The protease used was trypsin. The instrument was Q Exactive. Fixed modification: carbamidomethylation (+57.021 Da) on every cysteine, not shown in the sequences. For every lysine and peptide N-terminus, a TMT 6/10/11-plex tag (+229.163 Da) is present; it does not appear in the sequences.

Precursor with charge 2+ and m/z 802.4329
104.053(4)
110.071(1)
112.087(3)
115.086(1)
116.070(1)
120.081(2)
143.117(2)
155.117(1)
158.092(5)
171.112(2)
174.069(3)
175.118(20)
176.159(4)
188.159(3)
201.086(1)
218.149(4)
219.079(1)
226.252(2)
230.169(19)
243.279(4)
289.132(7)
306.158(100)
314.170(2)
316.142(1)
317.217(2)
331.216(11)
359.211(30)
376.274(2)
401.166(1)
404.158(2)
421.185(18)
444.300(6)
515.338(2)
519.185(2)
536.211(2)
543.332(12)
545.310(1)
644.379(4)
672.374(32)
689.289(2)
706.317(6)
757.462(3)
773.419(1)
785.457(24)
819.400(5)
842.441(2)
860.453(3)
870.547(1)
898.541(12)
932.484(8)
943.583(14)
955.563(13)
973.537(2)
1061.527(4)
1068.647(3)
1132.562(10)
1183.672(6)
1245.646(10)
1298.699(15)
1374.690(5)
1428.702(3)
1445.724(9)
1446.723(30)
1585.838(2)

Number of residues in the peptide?
A total of 12 residues.

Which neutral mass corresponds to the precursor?
The expression (m/z − 1.00728) × 2 evaluates to 1602.851 Da.

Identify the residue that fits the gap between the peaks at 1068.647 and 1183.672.
It works out to 115.025, which fits aspartate (D) (residue mass 115.027).

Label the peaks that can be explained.
immonium M at 104.053, immonium R-NH3 at 112.087, internal LG-CO at 143.117, y1-NH3 at 158.092, internal LG at 171.112, y1 at 175.118, internal AE at 201.086, tag ion at 230.169, y2-NH3 at 289.132, y2 at 306.158, internal IAE at 314.170, a1 at 331.216, b1 at 359.211, internal GIDD at 401.166, y3-NH3 at 404.158, y3 at 421.185, a2 at 444.300, a3 at 515.338, y4-NH3 at 519.185, y4 at 536.211, b3 at 543.332, a4 at 644.379, b4 at 672.374, y6-NH3 at 689.289, y6 at 706.317, a5 at 757.462, b5 at 785.457, y7 at 819.400, a6 at 870.547, b6 at 898.541, y8 at 932.484, b7 at 955.563, y9 at 1061.527, b8 at 1068.647, y10 at 1132.562, b9 at 1183.672, y11 at 1245.646, b10 at 1298.699

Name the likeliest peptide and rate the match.
1. EIAELLGIDDMR | 99%